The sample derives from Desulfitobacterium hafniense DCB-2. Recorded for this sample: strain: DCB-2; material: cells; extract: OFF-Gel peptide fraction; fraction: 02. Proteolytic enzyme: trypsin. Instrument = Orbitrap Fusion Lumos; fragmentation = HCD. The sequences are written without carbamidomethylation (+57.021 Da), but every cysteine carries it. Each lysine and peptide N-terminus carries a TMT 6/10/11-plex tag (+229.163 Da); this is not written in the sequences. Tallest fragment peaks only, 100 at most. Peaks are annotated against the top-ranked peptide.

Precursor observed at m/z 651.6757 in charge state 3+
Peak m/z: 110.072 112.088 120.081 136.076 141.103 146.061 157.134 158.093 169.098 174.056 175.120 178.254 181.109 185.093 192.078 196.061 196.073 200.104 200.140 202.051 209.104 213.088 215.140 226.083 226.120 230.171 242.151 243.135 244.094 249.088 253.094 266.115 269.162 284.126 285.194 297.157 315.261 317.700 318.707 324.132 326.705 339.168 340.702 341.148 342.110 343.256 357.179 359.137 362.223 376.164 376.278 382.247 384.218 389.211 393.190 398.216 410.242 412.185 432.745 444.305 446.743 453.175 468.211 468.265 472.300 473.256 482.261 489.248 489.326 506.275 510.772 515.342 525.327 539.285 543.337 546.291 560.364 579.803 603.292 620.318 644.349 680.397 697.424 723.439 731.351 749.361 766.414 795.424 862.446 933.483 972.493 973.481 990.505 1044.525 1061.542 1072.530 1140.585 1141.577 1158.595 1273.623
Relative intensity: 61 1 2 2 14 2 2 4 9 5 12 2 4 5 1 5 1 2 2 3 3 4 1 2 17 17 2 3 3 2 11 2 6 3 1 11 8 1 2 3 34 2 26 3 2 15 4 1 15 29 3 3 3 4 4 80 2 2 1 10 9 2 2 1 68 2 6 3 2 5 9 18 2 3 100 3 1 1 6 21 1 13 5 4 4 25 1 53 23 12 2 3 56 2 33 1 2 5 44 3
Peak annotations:
b3+ 543.337
b5++ 398.216
b2+ 472.300
Imm-H 110.072
y8+ 990.505
b5+ 795.424
y10+ 1158.595
y9+ 1061.542
y2-NH3+ 376.164
b4++ 340.702
y5+ 749.361
y6+ 862.446
y4+ 620.318
a3+ 515.342
internal-PAG 226.120
tag ion 230.171
b1+ 343.256
internal-PA-CO 141.103
b4+ 680.397
y7+ 933.483
y1+ 175.120
internal-PAGA 297.157
internal-HD 253.094
a2+ 444.305
b6++ 446.743
b8++ 510.772
internal-PA 169.098
a1+ 315.261
y4-NH3+ 603.292
b7++ 482.261
y3+ 506.275
internal-DP-CO 185.093
y10-NH3+ 1141.577
internal-DP 213.088
internal-LEN 357.179
internal-AH-CO 181.109
y2+ 393.190
y1-NH3+ 158.093
y5-H2O+ 731.351
b5-H2O++ 389.211
y8-NH3+ 973.481
b9++ 546.291
internal-AHD 324.132
internal-LE 243.135
internal-EN 244.094
internal-AH 209.104
internal-PAGALE 539.285
internal-DPA 284.126
y3-NH3+ 489.248
internal-DPAG 341.148
y11+ 1273.623
internal-PAGAL 410.242
y10-H2O+ 1140.585
b7-H2O++ 473.256
internal-GAL 242.151
internal-LEN-H2O 339.168
internal-EAHD 453.175
internal-AGA 200.104
y9-NH3+ 1044.525
internal-EN-H2O 226.083
b3-H2O+ 525.327
y8-H2O+ 972.493
internal-LE-CO 215.140
Imm-R-NH3 112.088
y10++ 579.803
Leading candidate: LEAHDPAGALENLW(diox)R
Match confidence: probable
Mods: dioxidation on W14 | Elemental formula: C83[13C]4H134N23[15N]O27 | Calculated mass: 1951.9955 Da | Cleavages seen: 14 of 14 | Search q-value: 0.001 | Source protein: Methionine--tRNA ligase (metG, B8FY31) | Position in protein: 398-412 | Protein's organism: Desulfitobacterium hafniense | Measured neutral mass: 1952.005 Da | Residues the ladder does not order: none